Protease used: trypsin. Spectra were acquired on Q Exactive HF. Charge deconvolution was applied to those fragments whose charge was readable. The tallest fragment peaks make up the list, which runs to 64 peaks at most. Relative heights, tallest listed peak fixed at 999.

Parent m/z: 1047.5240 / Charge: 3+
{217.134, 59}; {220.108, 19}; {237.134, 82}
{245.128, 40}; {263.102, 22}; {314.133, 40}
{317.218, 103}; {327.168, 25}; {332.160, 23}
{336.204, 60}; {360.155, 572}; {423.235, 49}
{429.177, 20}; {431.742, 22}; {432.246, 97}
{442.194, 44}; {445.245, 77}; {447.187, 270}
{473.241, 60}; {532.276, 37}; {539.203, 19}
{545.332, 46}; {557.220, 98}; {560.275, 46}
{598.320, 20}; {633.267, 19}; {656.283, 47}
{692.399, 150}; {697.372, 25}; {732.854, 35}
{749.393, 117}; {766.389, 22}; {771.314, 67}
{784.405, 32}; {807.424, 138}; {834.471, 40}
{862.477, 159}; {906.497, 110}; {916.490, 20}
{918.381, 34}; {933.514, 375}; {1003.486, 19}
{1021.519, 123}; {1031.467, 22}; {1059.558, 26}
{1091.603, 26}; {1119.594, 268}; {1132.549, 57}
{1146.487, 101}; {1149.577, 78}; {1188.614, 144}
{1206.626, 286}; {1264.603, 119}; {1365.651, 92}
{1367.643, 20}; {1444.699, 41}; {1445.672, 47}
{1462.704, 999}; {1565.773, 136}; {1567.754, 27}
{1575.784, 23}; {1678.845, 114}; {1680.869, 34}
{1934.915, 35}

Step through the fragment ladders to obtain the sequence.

In neutral form, the 3+ precursor at m/z 1047.5240 has a mass of 3139.550 Da.

y-ion ladder, read starting at the C-terminus, from H2O plus a proton (19.018):
y? 317.218: +298.200 = a stretch of undetermined residues
y? 432.246: +115.028 = D
y? 545.332: +113.086 = L/I
y? 692.399: +147.067 = F
y? 807.424: +115.025 = D
y? 906.497: +99.073 = V
y? 1021.519: +115.022 = D
y? 1149.577: +128.058 = Q
y? 1264.603: +115.026 = D
y? 1365.651: +101.048 = T
y? 1462.704: +97.053 = P
y? 1575.784: +113.080 = L/I
Step from the final y ion to the whole peptide (MH+): 1564.77 = a stretch of undetermined residues

b series from the N-terminal end, starting value H+ (1.007):
b2 237.134: +236.127 = a gap that may be H + V (this step gives no order)
b3 336.204: +99.070 = V
b4 423.235: +87.031 = S
b? 749.393: +326.158 = a stretch of undetermined residues
b? 862.477: +113.084 = L/I
b? 933.514: +71.037 = A
b? 1119.594: +186.080 = W
b? 1206.626: +87.032 = S
b? 1565.773: +359.147 = a stretch of undetermined residues
b? 1678.845: +113.072 = L/I

Together the steps give [236.127 Da]VS[326.158 Da]LAWS[359.147 Da]LPTDQDVDFLD[298.200 Da], with each open stretch written as its mass. L is written for L/I.

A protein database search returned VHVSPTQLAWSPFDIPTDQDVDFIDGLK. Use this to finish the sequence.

VH accounts for the 236.127 gap (calc. 236.127).
PTQ accounts for the 326.158 gap (calc. 326.159).
PFD accounts for the 359.147 gap (calc. 359.148).
GLK accounts for the 298.200 gap (calc. 298.200).
The whole peptide comes to 3139.550 Da, against 3139.550 measured.

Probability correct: 0.99
What each peak is:
217.134	PF-28 internal
237.134	b2
245.128	PF internal
263.102	FD internal
314.133	PTD internal
317.218	y3
327.168	PTQ internal
332.160	SPF internal
336.204	b3
360.155	PFD internal
423.235	b4
431.742	b8(2+)
432.246	y4
442.194	PTDQ internal
447.187	SPFD internal
473.241	PFDI internal
545.332	y5
557.220	PTDQD internal
656.283	PTDQDV internal
692.399	y6
749.393	b7
807.424	y7
862.477	b8
906.497	y8
916.490	b9-17
933.514	b9
1021.519	y9
1091.603	a10
1119.594	b10
1132.549	y10-17
1149.577	y10
1188.614	b11-18
1206.626	b11
1264.603	y11
1365.651	y12
1444.699	y13-18
1445.672	y13-17
1462.704	y13
1565.773	b14
1575.784	y14
1678.845	b15